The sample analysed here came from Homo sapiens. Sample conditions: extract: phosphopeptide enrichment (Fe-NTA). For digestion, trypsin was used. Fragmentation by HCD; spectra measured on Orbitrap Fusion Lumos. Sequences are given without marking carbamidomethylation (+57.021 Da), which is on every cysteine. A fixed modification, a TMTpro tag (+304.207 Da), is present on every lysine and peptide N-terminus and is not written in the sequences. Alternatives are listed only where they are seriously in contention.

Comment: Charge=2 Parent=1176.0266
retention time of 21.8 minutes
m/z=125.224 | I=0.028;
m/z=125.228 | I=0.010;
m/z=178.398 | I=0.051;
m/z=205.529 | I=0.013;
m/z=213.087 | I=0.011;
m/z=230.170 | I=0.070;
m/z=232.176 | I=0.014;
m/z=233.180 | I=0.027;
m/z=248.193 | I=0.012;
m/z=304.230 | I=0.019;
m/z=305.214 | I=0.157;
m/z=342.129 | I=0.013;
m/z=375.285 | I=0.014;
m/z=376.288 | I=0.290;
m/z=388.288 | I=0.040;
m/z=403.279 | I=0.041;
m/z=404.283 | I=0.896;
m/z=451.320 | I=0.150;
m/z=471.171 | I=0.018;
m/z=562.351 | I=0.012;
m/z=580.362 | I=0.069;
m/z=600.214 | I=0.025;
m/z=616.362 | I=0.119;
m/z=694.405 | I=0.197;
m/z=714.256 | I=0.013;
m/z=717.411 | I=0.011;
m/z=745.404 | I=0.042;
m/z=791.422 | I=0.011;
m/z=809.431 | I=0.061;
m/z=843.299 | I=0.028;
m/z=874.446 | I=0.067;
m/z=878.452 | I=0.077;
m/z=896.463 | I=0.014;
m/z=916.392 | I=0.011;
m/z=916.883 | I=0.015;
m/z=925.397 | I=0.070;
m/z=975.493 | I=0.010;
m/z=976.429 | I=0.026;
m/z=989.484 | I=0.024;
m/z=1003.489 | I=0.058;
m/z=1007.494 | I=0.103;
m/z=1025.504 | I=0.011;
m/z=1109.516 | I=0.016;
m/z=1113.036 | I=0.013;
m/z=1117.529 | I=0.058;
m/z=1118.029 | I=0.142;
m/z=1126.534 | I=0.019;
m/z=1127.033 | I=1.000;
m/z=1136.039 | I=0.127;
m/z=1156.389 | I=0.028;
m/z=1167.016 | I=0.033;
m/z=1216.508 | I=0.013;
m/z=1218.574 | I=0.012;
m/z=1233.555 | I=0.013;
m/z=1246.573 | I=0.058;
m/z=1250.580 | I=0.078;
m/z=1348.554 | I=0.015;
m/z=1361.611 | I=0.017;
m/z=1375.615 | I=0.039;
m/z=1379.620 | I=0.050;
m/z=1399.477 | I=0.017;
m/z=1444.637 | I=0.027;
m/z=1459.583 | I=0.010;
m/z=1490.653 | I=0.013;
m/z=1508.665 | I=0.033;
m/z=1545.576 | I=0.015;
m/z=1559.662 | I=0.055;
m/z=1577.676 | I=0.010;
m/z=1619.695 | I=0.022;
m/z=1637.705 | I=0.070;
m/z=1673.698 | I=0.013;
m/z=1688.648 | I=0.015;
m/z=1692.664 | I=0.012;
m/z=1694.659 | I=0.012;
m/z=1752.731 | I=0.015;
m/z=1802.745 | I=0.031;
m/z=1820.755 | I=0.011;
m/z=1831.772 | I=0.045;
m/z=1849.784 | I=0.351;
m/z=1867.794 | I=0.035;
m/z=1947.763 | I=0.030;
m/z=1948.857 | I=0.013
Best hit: VPDEEENEES(+79.97)DNEK
Conf.: 0.99
Other candidates: n/a
Modified residues: phosphorylation on S10 | Theoretical neutral mass: 2350.0347 Da | Precursor mass error: +1.7 ppm | Cleavages seen: 12 of 13 | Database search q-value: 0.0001 | Protein: DNA topoisomerase 2-alpha (TOP2A, P11388) | Location: 1097-1110 | Taxon: Homo sapiens | Neutral mass: 2350.039 Da | Residues the ladder does not order: P2-D3
Fragment matches: 451.320 (y1), 580.362 (y2), 694.405 (y3), 809.431 (y4), 976.429 (y5), 1348.554 (y8), 1947.763 (y13), 404.283 (b1), 616.362 (b3), 745.404 (b4), 874.446 (b5), 1003.489 (b6), 1117.529 (b7), 1246.573 (b8), 1375.615 (b9), 562.351 (y2-H2O), 791.422 (y4-H2O), 878.452 (y5-H3PO4), 1007.494 (y6-H3PO4), 1216.508 (y7-H2O), 1250.580 (y8-H3PO4), 1379.620 (y9-H3PO4), 1459.583 (y9-H2O), 1508.665 (y10-H3PO4), 1637.705 (y11-H3PO4), 1752.731 (y12-H3PO4), 1849.784 (y13-H3PO4), 925.397 (y13-H3PO4++), 1444.637 (b10-H3PO4), 1559.662 (b11-H3PO4), 1673.698 (b12-H3PO4), 1802.745 (b13-H3PO4), 376.288 (a1), 717.411 (a4), 975.493 (a6), 1218.574 (a8), 1127.033 (precursor-H3PO4++), 1167.016 (precursor-H2O++), 213.087 (internal-PD), 342.129 (internal-PDE), 471.171 (internal-PDEE), 600.214 (internal-PDEEE), 714.256 (internal-PDEEEN), 305.214 (cleaved tag)